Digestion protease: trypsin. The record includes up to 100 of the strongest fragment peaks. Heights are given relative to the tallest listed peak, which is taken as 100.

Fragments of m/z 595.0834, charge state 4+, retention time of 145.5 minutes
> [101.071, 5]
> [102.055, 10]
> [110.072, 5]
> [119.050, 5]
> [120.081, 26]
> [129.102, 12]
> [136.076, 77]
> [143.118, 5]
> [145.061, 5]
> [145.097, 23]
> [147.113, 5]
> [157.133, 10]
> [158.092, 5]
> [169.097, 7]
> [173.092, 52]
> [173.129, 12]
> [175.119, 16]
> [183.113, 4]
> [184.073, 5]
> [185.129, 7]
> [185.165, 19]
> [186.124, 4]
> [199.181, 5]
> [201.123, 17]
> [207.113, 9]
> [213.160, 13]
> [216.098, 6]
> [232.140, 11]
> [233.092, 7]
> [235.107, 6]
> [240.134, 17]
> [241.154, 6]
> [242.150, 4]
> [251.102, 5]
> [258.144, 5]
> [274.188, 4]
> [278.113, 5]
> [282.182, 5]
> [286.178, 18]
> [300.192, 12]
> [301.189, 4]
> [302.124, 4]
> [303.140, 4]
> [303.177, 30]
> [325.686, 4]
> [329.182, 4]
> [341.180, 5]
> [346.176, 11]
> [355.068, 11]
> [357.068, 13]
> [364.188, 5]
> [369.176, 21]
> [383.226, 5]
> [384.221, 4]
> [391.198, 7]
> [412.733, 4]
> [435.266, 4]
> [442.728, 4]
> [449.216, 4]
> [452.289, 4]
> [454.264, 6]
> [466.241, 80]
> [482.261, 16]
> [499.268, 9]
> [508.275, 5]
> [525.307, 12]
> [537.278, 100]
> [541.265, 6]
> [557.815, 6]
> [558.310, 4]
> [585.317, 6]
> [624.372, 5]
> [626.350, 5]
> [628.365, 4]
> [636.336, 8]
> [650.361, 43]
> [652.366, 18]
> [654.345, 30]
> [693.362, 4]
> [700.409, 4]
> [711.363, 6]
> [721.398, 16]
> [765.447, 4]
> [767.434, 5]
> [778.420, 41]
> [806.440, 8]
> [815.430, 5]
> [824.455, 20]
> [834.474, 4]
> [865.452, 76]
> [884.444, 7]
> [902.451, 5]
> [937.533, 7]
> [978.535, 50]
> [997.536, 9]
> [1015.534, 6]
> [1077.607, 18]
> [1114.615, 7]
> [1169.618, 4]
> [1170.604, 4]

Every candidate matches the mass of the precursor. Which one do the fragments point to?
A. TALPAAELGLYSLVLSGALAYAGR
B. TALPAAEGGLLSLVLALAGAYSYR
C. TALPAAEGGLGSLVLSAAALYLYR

A fits best.

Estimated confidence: 99%
Peaks accounted for:
y1	175.119
y2	232.140
y3	303.177
y4	466.241
y5	537.278
y6	650.361
y6 2+	325.686
y7	721.398
y8	778.420
y9	865.452
y10	978.535
y11	1077.607
b2	173.092
b3	286.178
b4	383.226
b5	454.264
b6	525.307
b7	654.345
b8	767.434
b9	824.455
b10	937.533
y1-NH3	158.092
y4-NH3	449.216
b7-H2O	636.336
b9-H2O	806.440
b12-H2O	1169.618
a2	145.097
a7	626.350
internal SG	145.061
internal AL-CO	157.133
internal PA	169.097
internal SL-CO	173.129
internal SL-H2O	183.113
internal AL	185.129
internal LV-CO	185.165
internal SL	201.123
internal AY-CO	207.113
internal LV	213.160
internal SGA	216.098
internal YS-H2O	233.092
internal AY	235.107
internal PAA	240.134
internal GAL	242.150
internal YS	251.102
internal LSG	258.144
internal ALP	282.182
internal SLV	300.192
internal LSGA	329.182
internal LYS-H2O	346.176
internal LYS	364.188
internal PAAE	369.176
internal PAAEL	482.261
E immonium	102.055
Y immonium	136.076